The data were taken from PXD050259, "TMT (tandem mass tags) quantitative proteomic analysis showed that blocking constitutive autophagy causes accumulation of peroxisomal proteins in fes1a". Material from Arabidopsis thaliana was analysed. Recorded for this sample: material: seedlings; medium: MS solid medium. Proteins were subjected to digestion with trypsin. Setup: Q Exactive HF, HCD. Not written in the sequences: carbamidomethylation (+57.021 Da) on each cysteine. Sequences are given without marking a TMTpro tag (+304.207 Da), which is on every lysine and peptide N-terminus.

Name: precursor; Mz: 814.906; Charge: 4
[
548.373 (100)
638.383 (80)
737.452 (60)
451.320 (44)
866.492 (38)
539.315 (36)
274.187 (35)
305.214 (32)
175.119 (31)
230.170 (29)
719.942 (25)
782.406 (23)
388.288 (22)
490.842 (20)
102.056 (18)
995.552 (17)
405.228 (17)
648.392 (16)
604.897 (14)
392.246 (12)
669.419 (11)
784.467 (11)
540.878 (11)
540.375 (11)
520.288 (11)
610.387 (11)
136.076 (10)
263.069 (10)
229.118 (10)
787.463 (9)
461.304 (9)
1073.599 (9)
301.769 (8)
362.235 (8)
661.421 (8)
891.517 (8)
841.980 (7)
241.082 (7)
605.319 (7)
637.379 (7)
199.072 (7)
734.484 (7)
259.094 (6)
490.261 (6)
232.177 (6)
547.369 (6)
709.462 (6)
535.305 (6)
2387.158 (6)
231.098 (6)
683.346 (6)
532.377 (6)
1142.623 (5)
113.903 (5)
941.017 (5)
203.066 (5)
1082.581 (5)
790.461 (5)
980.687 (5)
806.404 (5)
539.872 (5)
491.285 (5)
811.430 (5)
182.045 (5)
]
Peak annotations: {"451.320": "y1", "548.373": "y2", "490.842": "y3 2+", "540.375": "y4 2+", "604.897": "y5 2+", "669.419": "y6 2+", "719.942": "y7 2+", "784.467": "y8 2+", "841.980": "y9 2+", "392.246": "b1", "539.315": "b2", "638.383": "b3", "737.452": "b4", "866.492": "b5", "610.387": "a3", "709.462": "a4", "203.066": "int(SD)", "229.118": "int(VE)", "231.098": "int(ET)", "241.082": "int(EE-H2O)", "259.094": "int(EE)", "263.069": "int(DM[Oxidation])", "532.377": "int(VK)", "661.421": "int(EVK)", "790.461": "int(EEVK)", "102.056": "immonium E", "305.214": "cleaved tag", "540.878": "y4 2+ iso1"}
Top hit: SFVVEESDDDM[Oxidation]DETEEVKPK
Match probability: 90%
Lower-ranked matches: none in contention
Elemental formula: C121[13C]21H225N25[15N]6O52S; Backbone bonds with an ion: 14 of 19; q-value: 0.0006; Source protein: FAM10 family protein At4g22670 (At4g22670, Q93YR3); Protein positions: 57-76; Residues whose order the peaks leave open: E6-M11